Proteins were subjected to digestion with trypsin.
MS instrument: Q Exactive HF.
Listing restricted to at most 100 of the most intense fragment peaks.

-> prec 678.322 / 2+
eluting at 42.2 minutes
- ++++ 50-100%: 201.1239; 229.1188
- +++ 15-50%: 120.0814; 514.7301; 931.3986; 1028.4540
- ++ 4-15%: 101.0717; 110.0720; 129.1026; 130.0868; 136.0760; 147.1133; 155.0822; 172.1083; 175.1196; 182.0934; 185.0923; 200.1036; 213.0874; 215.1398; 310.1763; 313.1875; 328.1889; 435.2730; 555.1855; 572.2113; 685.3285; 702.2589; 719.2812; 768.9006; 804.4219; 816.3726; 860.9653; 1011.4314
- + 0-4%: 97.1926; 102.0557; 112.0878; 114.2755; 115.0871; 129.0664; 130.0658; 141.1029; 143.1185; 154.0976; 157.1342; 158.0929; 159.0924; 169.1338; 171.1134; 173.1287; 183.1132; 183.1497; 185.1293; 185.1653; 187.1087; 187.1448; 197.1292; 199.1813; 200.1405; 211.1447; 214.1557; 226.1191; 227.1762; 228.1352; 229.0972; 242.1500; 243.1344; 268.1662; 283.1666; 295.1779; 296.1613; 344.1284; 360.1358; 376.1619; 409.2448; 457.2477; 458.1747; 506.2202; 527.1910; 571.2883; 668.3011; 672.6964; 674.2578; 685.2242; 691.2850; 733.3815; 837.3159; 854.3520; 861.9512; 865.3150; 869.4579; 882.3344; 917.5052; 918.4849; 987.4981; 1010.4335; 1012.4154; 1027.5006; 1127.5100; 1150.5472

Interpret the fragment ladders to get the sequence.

The precursor m/z of 678.322 at charge 2+ translates to a neutral mass of 1354.629 Da.

The y series goes from the C-terminus, and its starting value is water plus a proton (19.018):
y1 147.1133: +128.0955 = K
y2 310.1763: +163.0630 = Y
y3 457.2477: +147.0714 = F
y4 571.2883: +114.0406 = N
y5 685.3285: +114.0402 = N
y6 816.3726: +131.0441 = M
y7 931.3986: +115.0260 = D
y8 1028.4540: +97.0554 = P
From the last y ion up to MH+: 327.18 = a gap that this step does not resolve

We read the b series from the N-terminus, starting from a proton (1.007):
b2 229.1188: +228.1115 = a gap that may be D + L/I, or E + V, or M + P (this step gives no order)
b3 328.1889: +99.0701 = V

These singly charged ions give only part of the sequence: <gap 228.1115>VPDMNNFYK.

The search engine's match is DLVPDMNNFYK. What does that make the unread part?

Gap 228.1115 -> DL (228.111)
Total: 1354.623 Da calculated, 1354.629 Da from the precursor.

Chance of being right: 99%
Interpreted peaks: 229.1188 (b2) | 201.1239 (a2) | 1028.4540 (y8) | 514.7301 (y8²⁺) | 120.0814 (imm F) | 931.3986 (y7) | 136.0760 (imm Y) | 816.3726 (y6) | 129.1026 (y1-H2O) | 147.1133 (y1) | 213.0874 (int PD) | 310.1763 (y2) | 719.2812 (int PDMNNF) | 185.0923 (int PD-CO) | 130.0868 (y1-NH3) | 685.3285 (y5) | 1011.4314 (y8-NH3) | 328.1889 (b3) | 572.2113 (int PDMNN) | 458.1747 (int PDMN) | 571.2883 (y4) | 197.1292 (int VP) | 457.2477 (y3) | 344.1284 (int PDM) | 376.1619 (int NNF) | 169.1338 (int VP-CO) | 1010.4335 (y8-H2O) | 668.3011 (y5-NH3) | 506.2202 (y8-NH3²⁺) | 360.1358 (int MNN)